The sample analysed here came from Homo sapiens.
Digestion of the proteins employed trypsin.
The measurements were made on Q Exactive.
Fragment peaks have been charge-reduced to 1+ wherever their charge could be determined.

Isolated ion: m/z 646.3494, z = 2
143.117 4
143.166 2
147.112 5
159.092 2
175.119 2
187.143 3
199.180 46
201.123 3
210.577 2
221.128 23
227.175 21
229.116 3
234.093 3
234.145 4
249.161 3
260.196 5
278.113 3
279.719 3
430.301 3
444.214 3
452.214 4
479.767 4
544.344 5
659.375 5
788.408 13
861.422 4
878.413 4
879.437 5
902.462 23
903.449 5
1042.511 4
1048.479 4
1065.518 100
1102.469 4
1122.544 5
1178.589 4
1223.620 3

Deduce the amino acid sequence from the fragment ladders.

The precursor's neutral mass is 1290.684 Da, given m/z 646.3494 and charge 2+.

y series, read from the C-terminus, starting from water plus a proton (19.018):
y1 147.112: +128.094 = K
y2 260.196: +113.084 = L/I
y4 430.301: +170.105 = a gap that may be A + V, or G + L/I (this step gives no order)
y5 544.344: +114.043 = N
y6 659.375: +115.031 = D
y7 788.408: +129.033 = E
y8 902.462: +114.054 = N
y9 1065.518: +163.056 = Y
MH+ minus the last y ion: 226.17 = a mass that would fit L/I + L/I

Putting the steps together: [gap 226.17]YNEDN[gap 170.105]LK. This is not a full sequence. Read L as L or I.

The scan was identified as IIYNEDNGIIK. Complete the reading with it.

II accounts for the 226.17 gap (calc. 226.168).
GI accounts for the 170.105 gap (calc. 170.106).
Its calculated mass is 1290.682 Da, and the precursor gives 1290.684.

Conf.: almost certain
Peak assignments:
147.11: y1
199.18: a2
227.18: b2
260.20: y2
278.11: int YN
430.30: y4
544.34: y5
659.38: y6
788.41: y7
902.46: y8
1065.52: y9